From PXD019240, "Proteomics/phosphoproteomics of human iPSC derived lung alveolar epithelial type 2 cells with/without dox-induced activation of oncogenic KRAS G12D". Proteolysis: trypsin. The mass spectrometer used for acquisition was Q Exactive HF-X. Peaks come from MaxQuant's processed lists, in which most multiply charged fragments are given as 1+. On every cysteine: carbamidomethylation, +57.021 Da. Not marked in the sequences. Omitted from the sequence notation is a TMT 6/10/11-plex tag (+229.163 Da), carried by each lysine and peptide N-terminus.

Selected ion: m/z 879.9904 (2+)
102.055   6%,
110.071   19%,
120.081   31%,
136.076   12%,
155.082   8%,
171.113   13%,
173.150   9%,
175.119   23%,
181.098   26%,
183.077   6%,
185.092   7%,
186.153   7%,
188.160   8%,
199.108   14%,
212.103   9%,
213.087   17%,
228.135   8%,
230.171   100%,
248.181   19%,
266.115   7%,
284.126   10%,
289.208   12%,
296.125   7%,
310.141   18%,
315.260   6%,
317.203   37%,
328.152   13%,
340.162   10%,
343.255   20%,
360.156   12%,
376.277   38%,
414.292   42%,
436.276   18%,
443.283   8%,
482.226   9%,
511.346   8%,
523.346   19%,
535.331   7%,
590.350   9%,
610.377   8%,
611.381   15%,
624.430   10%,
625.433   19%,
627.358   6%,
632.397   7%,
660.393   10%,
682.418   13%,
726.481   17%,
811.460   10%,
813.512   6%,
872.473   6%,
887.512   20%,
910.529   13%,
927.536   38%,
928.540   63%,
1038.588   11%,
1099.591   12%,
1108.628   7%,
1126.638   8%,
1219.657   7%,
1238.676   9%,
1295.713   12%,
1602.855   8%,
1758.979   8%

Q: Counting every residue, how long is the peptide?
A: Its length is 13 residues.

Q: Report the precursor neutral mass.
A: Result 1757.966 Da; calc: (m/z − 1.00728) × 2.

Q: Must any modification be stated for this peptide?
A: None.

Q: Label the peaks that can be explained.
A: 175.12: y1 +R, 627.36: y5, 887.51: y7 +FL, 1099.59: y9 +PD, 1295.71: y11 +PV, 317.20: b1 +S, 660.39: b4 +FPV, 872.47: b6 +PD, 289.21: a1, 436.28: a2, 632.40: a4, 1758.98: prec, 120.08: F immonium, 230.17: tag ion

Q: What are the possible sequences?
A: SFPVPDFLPNQLR
Match confidence: almost certain, 99%
Other contenders: none in contention

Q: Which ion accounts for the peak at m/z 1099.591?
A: At m/z 1099.591 the ion is y9, which denotes the last 9 residues (PDFLPNQLR), charge 1+.

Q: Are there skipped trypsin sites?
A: No missed sites.